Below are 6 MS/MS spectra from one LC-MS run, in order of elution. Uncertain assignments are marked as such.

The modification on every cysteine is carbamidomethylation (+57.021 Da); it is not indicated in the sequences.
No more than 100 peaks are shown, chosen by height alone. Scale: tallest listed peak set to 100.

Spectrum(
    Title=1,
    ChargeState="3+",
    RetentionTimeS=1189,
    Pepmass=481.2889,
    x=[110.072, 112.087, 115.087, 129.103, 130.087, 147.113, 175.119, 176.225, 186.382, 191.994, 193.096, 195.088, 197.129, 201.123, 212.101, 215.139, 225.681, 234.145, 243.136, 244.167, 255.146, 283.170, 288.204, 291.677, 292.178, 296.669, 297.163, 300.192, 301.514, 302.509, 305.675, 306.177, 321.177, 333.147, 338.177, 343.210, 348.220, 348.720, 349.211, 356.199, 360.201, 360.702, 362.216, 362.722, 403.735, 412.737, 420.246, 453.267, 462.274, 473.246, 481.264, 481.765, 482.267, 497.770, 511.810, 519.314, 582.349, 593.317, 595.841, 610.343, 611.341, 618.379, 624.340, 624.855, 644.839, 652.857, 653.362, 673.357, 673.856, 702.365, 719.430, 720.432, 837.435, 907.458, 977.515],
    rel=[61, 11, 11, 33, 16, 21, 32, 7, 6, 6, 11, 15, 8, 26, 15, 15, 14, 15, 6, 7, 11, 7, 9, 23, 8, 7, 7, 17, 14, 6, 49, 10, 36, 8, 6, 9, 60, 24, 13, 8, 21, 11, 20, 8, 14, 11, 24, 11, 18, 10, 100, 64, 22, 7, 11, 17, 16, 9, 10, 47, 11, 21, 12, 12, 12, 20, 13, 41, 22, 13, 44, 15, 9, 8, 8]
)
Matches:
1. KRTSHITVVVSSK [99%]
Mods: none | Order taken from the database: K1-H5
Annotation: 110.072 -> imm. H, 305.675 -> b5++, 610.343 -> b5+, 719.430 -> y7+, 321.177 -> y3+, 129.103 -> y1-H2O+, 201.123 -> int TV, 420.246 -> y4+, 147.113 -> y1+, 618.379 -> y6+, 362.216 -> b6++, 462.274 -> b8++, 519.314 -> y5+, 300.192 -> int TVV, 130.087 -> y1-NH3+, 582.349 -> a5+, 720.432 -> y7+ M+1, 215.139 -> int IT, 234.145 -> y2+, 403.735 -> b7-H2O++, 453.267 -> b8-H2O++, 112.087 -> imm. R-NH3, 412.737 -> b7++, 511.810 -> b9++, 306.177 -> b5++ M+1, 593.317 -> b5-NH3+, 197.129 -> int IT-H2O, 362.722 -> b6++ M+1, 296.669 -> b5-H2O++, 297.163 -> b5-NH3++

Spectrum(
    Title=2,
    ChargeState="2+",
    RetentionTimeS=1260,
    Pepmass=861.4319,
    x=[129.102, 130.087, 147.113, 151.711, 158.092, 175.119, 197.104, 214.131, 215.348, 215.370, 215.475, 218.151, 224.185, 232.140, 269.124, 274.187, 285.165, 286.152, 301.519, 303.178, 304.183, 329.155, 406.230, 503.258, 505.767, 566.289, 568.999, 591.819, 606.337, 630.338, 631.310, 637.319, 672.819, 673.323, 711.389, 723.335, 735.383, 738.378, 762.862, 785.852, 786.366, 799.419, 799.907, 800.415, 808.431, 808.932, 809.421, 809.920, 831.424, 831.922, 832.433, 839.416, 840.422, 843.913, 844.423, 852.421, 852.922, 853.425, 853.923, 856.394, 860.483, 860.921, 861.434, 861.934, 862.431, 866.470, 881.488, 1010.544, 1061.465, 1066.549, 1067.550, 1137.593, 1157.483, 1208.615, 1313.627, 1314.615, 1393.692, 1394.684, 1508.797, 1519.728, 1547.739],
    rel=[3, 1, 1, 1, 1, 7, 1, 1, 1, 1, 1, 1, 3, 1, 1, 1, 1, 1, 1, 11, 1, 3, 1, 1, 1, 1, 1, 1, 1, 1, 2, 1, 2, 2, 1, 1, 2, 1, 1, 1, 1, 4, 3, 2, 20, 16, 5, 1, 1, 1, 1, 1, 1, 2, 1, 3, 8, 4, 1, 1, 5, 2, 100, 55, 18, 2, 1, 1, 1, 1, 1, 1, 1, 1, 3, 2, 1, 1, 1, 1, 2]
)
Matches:
1. GRDGGAAAAEKTAYVER [99%]
Mods: none | Order taken from the database: G1-R2, G4-A6, A9-E10, Y14-E16
Annotation: 861.434 -> parent++, 861.934 -> parent++ M+1, 862.431 -> parent++ M+2, 852.922 -> parent-NH3++, 175.119 -> y1+, 853.425 -> parent-NH3++ M+1, 852.421 -> parent-H2O++, 329.155 -> b3+, 1547.739 -> b16+, 866.470 -> y7+, 856.394 -> b10+, 286.152 -> y2-H2O+, 1066.549 -> y9+, 853.923 -> parent-NH3++ M+2, 197.104 -> b2-NH3+, 1393.692 -> y14+, 214.131 -> b2+, 1137.593 -> y10+, 1394.684 -> y14+ M+1, 1208.615 -> y11+, 1067.550 -> y9+ M+1, 738.378 -> y6+, 566.289 -> y4+, 637.319 -> y5+, 158.092 -> y1-NH3+

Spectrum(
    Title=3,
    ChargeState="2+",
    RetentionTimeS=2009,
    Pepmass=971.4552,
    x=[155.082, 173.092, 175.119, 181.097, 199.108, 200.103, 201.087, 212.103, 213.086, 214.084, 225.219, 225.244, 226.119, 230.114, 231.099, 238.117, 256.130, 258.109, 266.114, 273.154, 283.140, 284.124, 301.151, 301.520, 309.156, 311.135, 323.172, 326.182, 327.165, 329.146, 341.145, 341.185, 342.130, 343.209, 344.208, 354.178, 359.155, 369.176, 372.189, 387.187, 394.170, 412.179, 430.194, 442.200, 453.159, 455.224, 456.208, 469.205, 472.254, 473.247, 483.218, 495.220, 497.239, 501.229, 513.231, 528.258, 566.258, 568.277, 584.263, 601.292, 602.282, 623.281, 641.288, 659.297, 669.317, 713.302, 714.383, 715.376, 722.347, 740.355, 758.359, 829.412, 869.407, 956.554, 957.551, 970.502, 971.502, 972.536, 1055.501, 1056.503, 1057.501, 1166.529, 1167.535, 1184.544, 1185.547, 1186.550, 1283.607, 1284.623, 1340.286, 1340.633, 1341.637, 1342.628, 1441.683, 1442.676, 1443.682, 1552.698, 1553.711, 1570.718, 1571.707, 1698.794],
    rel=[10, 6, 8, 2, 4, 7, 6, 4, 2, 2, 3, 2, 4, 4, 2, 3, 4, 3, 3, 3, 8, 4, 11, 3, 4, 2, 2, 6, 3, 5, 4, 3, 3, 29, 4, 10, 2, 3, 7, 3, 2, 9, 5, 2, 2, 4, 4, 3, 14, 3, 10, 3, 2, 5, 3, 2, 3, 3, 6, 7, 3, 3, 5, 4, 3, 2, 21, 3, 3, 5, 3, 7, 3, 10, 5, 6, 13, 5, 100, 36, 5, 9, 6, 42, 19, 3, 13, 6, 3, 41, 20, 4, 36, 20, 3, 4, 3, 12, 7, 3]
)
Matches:
1. ATAGAETGVEPEDIEEPAR [99%]
Mods: none | Order taken from the database: A1-T2, P11-E12, P17-A18
Annotation: 1055.501 -> y9+, 1184.544 -> y10+, 1340.633 -> y12+, 1056.503 -> y9+ M+1, 1441.683 -> y13+, 343.209 -> y3+, 714.383 -> y6+, 1341.637 -> y12+ M+1, 1442.676 -> y13+ M+1, 1185.547 -> y10+ M+1, 472.254 -> y4+, 1283.607 -> y11+, 1570.718 -> y14+, 301.151 -> b4+, 483.218 -> b6-H2O+, 155.082 -> b2-H2O+, 354.178 -> b5-H2O+, 1166.529 -> y10-H2O+, 175.119 -> y1+, 283.140 -> b4-H2O+, 372.189 -> b5+, 601.292 -> y5+, 200.103 -> int AGA, 829.412 -> y7+, 1167.535 -> y10-H2O+ M+1, 326.182 -> y3-NH3+, 584.263 -> b7-H2O+, 201.087 -> int AE, 173.092 -> b2+, 1057.501 -> y9+ M+2, 501.229 -> b6+, 740.355 -> b9-H2O+, 329.146 -> int AGAE, 641.288 -> b8-H2O+, 455.224 -> y4-NH3+, 1552.698 -> y14-H2O+, 230.114 -> int TAG, 212.103 -> int TAG-H2O, 226.119 -> b3-H2O+, 659.297 -> b8+, 258.109 -> int GAE, 1186.550 -> y10+ M+2, 758.359 -> b9+, 602.282 -> b7+, 1698.794 -> y16+, 342.130 -> int PED, 869.407 -> b10-H2O+, 1443.682 -> y13+ M+2, 1553.711 -> y14-H2O+ M+1, 387.187 -> int ETGV, 273.154 -> a4+, 231.099 -> int ET, 528.258 -> y9++, 213.086 -> int ET-H2O, 713.302 -> int PEDIEE, 359.155 -> int GAET

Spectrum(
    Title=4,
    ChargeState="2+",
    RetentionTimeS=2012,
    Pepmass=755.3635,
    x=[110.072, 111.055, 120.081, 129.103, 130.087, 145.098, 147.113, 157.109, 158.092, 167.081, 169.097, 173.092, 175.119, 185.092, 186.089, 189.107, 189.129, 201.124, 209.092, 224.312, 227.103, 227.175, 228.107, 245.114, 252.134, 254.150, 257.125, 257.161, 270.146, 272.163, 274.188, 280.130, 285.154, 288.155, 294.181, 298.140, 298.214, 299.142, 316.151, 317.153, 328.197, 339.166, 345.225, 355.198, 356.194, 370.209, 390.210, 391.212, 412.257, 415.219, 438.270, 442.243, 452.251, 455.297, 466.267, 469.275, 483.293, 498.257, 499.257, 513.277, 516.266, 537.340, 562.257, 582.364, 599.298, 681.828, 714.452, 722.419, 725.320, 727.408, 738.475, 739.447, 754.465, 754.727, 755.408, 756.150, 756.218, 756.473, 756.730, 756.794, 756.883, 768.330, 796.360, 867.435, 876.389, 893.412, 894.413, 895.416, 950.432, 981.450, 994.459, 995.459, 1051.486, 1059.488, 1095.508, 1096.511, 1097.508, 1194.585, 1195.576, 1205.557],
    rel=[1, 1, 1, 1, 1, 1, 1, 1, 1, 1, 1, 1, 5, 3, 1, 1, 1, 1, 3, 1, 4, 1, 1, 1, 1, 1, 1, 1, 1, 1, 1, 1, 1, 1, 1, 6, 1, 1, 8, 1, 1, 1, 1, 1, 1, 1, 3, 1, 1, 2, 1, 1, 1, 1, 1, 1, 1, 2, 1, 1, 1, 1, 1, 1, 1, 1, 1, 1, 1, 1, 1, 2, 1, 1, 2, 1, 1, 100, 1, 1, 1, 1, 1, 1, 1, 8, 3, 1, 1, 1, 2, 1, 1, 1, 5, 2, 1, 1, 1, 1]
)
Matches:
1. [+42.0106]-TTAVTTPAYGDTGGR [99%]
Mods: acetylation on the N-terminus | Order taken from the database: T1-T2, G10-D11, T12-G14
Annotation: 316.151 -> b3+, 893.412 -> y9+, 298.140 -> b3-H2O+, 175.119 -> y1+, 1095.508 -> y11+, 227.103 -> b2-H2O+, 390.210 -> y4+, 894.413 -> y9+ M+1, 1096.511 -> y11+ M+1, 994.459 -> y10+, 415.219 -> b4+, 498.257 -> b5-H2O+, 245.114 -> b2+, 317.153 -> b3+ M+1, 1194.585 -> y12+, 270.146 -> int TPA, 158.092 -> y1-NH3+, 995.459 -> y10+ M+1, 725.320 -> y7+, 562.257 -> y6+, 288.155 -> a3+, 599.298 -> b6-H2O+, 299.142 -> b3-H2O+ M+1, 173.092 -> int TA, 895.416 -> y9+ M+2, 254.150 -> int TAV-H2O, 796.360 -> y8+, 1097.508 -> y11+ M+2, 391.212 -> y4+ M+1, 516.266 -> b5+, 876.389 -> y9-NH3+, 252.134 -> int TPA-H2O, 201.124 -> int VT, 169.097 -> int PA, 272.163 -> int TAV, 499.257 -> b5-H2O+ M+1, 228.107 -> b2-H2O+ M+1, 145.098 -> int TA-CO, 157.109 -> y1-H2O+

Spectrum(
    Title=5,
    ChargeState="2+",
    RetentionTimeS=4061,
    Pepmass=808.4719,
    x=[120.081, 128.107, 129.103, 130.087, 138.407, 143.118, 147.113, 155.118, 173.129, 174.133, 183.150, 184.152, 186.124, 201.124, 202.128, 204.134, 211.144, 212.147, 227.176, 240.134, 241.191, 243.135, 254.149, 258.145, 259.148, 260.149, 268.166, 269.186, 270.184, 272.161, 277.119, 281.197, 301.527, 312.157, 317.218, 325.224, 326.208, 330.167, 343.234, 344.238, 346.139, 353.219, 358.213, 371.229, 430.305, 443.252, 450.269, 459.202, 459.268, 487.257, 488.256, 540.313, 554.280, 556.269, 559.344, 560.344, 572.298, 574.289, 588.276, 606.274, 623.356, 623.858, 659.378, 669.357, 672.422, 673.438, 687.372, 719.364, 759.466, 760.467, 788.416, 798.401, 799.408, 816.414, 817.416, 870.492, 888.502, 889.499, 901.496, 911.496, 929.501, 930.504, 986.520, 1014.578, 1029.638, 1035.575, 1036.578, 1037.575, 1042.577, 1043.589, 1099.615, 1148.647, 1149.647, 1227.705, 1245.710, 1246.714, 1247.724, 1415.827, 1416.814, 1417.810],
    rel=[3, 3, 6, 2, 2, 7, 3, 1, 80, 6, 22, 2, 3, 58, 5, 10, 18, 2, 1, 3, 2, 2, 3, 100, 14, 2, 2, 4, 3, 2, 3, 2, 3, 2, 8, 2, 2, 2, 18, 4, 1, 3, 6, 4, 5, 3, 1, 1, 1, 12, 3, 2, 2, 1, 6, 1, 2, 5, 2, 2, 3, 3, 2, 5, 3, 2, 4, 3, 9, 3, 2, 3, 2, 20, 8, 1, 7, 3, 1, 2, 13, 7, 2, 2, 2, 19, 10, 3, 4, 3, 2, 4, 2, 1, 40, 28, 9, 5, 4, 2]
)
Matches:
1. TVGLPLFESLEILGK [99%]
Mods: none | Order taken from the database: T1-V2
Annotation: 258.145 -> b3+, 173.129 -> a2+, 201.124 -> b2+, 1245.710 -> y11+, 1246.714 -> y11+ M+1, 183.150 -> int LP-CO, 1035.575 -> y9+, 343.234 -> a4+, 211.144 -> int LP, 259.148 -> b3+ M+1, 487.257 -> int PLFE, 1036.578 -> y9+ M+1, 204.134 -> y2+, 1247.724 -> y11+ M+2, 759.466 -> y7+, 317.218 -> y3+, 888.502 -> y8+, 358.213 -> int PLF, 129.103 -> y1-H2O+, 174.133 -> a2+ M+1, 559.344 -> y5+, 430.305 -> y4+, 574.289 -> int PLFES, 1415.827 -> y13+, 202.128 -> b2+ M+1, 371.229 -> b4+, 1148.647 -> y10+, 344.238 -> a4+ M+1, 687.372 -> int PLFESL, 1037.575 -> y9+ M+2, 623.356 -> y11++, 889.499 -> y8+ M+1, 147.113 -> y1+, 240.134 -> b3-H2O+, 760.467 -> y7+ M+1, 623.858 -> y11++ M+1, 443.252 -> int SLEI, 488.256 -> int PLFE M+1, 672.422 -> y6+, 186.124 -> y2-H2O+, 277.119 -> int FE, 270.184 -> int VGL, 120.081 -> imm. F, 353.219 -> b4-H2O+, 184.152 -> int LP-CO M+1, 212.147 -> int LP M+1, 1149.647 -> y10+ M+1, 312.157 -> int ESL-H2O, 130.087 -> y1-NH3+, 330.167 -> int ESL, 260.149 -> b3+ M+2, 243.135 -> int LE, 268.166 -> int GLP, 870.492 -> y8-H2O+, 227.176 -> int IL, 1227.705 -> y11-H2O+, 450.269 -> b5-H2O+, 560.344 -> y5+ M+1

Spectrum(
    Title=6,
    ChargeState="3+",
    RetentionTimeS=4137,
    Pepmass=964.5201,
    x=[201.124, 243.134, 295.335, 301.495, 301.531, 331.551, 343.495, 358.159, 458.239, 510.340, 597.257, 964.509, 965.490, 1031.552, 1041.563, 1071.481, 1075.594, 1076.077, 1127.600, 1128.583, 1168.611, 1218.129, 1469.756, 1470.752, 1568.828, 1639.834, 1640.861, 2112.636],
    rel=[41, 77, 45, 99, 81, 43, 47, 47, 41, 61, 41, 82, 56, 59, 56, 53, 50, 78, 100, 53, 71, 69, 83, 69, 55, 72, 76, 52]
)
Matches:
1. ALLEQGADIEIVAVNDLGDTATTAHLLK [60%]
Annotation: 1127.600 -> y11+, 1469.756 -> y14+, 964.509 -> parent+++, 1470.752 -> y14+ M+1, 510.340 -> y4+, 1568.828 -> y15+, 358.159 -> int DIE

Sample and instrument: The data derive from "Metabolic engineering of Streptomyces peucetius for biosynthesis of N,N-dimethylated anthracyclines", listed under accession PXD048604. Sample origin: Streptomyces peucetius subsp. caesius. The industrial Streptomyces peucetius strain G001 was engineered with aclarubicin and rhodomycin pathway genes and a dnrS deletion to produce N,N-dimethylated anthracyclines. Label-free quantitative proteomics of the engineered strain MAG304, grown in E1 medium and harvested after 2, 3 or 4 days, was used to check whether the P450 DoxA is abundant enough. Proteolysis was carried out with trypsin. Instrument: Q Exactive HF; fragmentation: HCD.